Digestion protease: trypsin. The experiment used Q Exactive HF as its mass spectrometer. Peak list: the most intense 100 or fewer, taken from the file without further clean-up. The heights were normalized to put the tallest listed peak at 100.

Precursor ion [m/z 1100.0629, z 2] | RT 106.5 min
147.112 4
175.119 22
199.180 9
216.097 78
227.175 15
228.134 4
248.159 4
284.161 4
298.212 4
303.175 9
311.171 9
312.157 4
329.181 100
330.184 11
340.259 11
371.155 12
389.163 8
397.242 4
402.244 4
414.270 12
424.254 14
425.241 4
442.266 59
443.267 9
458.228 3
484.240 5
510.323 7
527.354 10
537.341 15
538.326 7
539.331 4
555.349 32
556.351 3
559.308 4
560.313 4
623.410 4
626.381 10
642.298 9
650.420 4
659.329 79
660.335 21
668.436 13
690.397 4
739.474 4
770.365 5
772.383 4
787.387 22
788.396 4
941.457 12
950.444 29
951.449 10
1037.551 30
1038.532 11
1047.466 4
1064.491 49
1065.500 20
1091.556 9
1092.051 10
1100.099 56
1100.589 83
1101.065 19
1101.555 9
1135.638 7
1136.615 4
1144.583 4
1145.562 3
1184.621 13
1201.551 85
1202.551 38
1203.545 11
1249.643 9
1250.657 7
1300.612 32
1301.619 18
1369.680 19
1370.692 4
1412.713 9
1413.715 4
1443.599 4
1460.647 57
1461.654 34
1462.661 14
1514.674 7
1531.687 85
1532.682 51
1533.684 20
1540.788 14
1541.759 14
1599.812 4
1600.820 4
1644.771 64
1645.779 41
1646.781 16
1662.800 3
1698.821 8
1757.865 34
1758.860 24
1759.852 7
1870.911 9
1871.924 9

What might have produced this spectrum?
  SQLLLLAC(+57.02)VHNYQPC(+57.02)VQR (near certain, 99%)

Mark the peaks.
175.119 → y1
199.180 → int LL-CO
216.097 → b2
227.175 → int LL
228.134 → int VQ
298.212 → int LLA
303.175 → y2
311.171 → b3-H2O
312.157 → b3-NH3
329.181 → b3
330.184 → b3 iso1
340.259 → int LLL
402.244 → y3
414.270 → a4
424.254 → b4-H2O
425.241 → b4-NH3
442.266 → b4
443.267 → b4 iso1
527.354 → a5
537.341 → b5-H2O
538.326 → b5-NH3
539.331 → b5-NH3 iso1
555.349 → b5
556.351 → b5 iso1
559.308 → b10-H2O^2+
642.298 → y5-NH3
650.420 → b6-H2O
659.329 → y5
660.335 → y5 iso1
668.436 → b6
739.474 → b7
770.365 → y6-NH3
787.387 → y6
788.396 → y6 iso1
950.444 → y7
951.449 → y7 iso1
1047.466 → y8-NH3
1064.491 → y8
1065.500 → y8 iso1
1091.556 → parent-NH3^2+
1092.051 → parent-NH3^2+ iso1
1135.638 → b10
1201.551 → y9
1202.551 → y9 iso1
1203.545 → y9 iso2
1300.612 → y10
1301.619 → y10 iso1
1460.647 → y11
1461.654 → y11 iso1
1462.661 → y11 iso2
1514.674 → y12-NH3
1531.687 → y12
1532.682 → y12 iso1
1533.684 → y12 iso2
1540.788 → b13
1644.771 → y13
1645.779 → y13 iso1
1646.781 → y13 iso2
1757.865 → y14
1758.860 → y14 iso1
1759.852 → y14 iso2